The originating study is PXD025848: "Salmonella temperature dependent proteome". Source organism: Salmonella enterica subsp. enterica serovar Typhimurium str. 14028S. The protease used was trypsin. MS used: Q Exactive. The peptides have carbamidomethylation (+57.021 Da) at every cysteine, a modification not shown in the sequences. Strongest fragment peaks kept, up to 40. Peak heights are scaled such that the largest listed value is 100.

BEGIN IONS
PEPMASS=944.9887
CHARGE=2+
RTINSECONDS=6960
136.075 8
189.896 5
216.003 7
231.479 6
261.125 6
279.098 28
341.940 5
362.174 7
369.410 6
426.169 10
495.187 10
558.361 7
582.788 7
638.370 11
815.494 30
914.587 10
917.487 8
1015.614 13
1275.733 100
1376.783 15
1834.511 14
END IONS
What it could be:
#1 YDFSTPYTVSGIQALVK [90%]
Elemental formula: C88H133N19O27 | Calculated mass: 1887.9618 Da | Precursor error: +0.5 ppm | Explained intensity: 78% | Backbone bonds with an ion: 7 of 16 | Protein match: L-cystine-binding protein TcyJ (fliY, A0A0F6B2T6) | Residues: 118-134 | Neutral mass: 1887.963 Da | Stretches of unproven order: Y1-D2, P6-Y7, T8-V9, S10-I12, Q13-K17
Ion assignments:
136.075: immonium Y
261.125: int PY
279.098: b2
362.174: int TPY
426.169: b3
495.187: b4-H2O
558.361: y5
638.370: y12²⁺
815.494: y8
1015.614: y10
1275.733: y12
1376.783: y13